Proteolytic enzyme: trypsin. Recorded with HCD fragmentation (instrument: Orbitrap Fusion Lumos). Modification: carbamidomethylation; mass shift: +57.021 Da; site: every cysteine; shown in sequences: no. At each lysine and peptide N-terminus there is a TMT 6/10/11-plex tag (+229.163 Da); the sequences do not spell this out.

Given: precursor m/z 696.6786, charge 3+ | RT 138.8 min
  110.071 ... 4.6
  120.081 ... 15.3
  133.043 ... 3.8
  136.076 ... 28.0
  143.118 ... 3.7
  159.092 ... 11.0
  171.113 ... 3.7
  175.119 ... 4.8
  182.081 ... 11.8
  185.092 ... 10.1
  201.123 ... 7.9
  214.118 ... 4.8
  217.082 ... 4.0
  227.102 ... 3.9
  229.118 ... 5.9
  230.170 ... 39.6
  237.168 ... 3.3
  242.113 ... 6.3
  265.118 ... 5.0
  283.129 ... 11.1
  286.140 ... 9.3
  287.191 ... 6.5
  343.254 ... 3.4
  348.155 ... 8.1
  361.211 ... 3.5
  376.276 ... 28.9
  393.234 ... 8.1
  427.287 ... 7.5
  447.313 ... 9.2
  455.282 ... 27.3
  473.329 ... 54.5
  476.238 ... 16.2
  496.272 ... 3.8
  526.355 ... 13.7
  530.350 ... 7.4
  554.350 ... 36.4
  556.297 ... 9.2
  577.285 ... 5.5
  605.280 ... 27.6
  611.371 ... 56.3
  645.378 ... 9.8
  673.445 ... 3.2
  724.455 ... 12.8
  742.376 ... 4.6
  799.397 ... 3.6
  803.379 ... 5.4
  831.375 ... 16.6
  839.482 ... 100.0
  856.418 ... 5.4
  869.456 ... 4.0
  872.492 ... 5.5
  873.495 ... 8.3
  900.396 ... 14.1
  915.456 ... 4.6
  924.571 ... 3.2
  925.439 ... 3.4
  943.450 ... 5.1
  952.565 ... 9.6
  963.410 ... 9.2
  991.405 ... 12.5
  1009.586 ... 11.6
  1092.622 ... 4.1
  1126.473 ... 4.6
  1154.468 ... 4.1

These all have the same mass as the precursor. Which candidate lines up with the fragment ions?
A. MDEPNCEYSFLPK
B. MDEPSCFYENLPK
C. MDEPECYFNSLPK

C. A count of matched b and y ions gives 7 for A, 7 for B and 11 for C.

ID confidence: confident, 99%
Marked peaks: immonium F 120.081; immonium C(cam) 133.043; immonium Y 136.076; tag ion 230.170; y2 2+ 237.168; b1 361.211; y1 376.276; y2 473.329; b2 476.238; a3 577.285; b3 605.280; y4 673.445; y10 2+ 742.376; a5 803.379; b5 831.375; a6 963.410; b6 991.405; a7 1126.473; b7 1154.468